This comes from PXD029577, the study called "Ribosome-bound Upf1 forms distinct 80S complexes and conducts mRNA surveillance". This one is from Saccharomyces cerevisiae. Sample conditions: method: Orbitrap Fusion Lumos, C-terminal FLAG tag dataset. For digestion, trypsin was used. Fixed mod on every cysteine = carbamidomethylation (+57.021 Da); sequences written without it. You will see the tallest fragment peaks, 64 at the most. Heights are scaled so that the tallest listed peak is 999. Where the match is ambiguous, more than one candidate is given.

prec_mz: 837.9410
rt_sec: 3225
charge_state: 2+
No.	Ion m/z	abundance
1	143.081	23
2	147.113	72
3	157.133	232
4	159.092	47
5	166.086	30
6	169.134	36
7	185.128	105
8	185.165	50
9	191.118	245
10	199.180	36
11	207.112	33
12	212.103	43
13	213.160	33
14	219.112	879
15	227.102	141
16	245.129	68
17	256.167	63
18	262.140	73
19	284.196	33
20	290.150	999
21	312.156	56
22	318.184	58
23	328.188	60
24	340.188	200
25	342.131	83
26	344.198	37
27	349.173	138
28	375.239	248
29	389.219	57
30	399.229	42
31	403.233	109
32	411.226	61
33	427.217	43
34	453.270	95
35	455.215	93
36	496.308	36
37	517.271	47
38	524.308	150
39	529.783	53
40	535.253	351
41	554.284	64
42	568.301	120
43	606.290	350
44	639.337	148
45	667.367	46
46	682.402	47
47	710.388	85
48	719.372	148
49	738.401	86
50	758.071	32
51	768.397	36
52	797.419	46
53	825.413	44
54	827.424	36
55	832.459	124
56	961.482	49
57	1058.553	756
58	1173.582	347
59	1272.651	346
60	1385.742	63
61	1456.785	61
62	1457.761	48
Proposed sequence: FAAIVDPELLAWSDK (prob. 0.99)
Elemental formula: C79H119N17O23
Monoisotopic mass: 1673.8665 Da
Error: +0.6 ppm
Share of listed intensity explained: 83%
Bonds covered: 12 of 14
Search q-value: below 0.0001
Neutral mass: 1673.867 Da
What each peak is: y1+ 147.11; y2+ 262.14; y3+ 349.17; y4+ 535.25; y5+ 606.29; y6+ 719.37; y7+ 832.46; y9+ 1058.55; y9++ 529.78; y10+ 1173.58; y11+ 1272.65; y12+ 1385.74; y13+ 1456.79; b2+ 219.11; b3+ 290.15; b4+ 403.23; b8-H2O+ 825.41; a2+ 191.12; a4+ 375.24; int AA 143.08; int AI-CO 157.13; int AI 185.13; int IV-CO 185.17; int IV 213.16; int PE 227.10; int AAI 256.17; int AIV 284.20; int VDP 312.16; int IVD 328.19; int PEL 340.19; int DPE 342.13; int PELL 453.27; int DPEL 455.22; int PELLA 524.31; int PELLAW 710.39; immonium W 159.09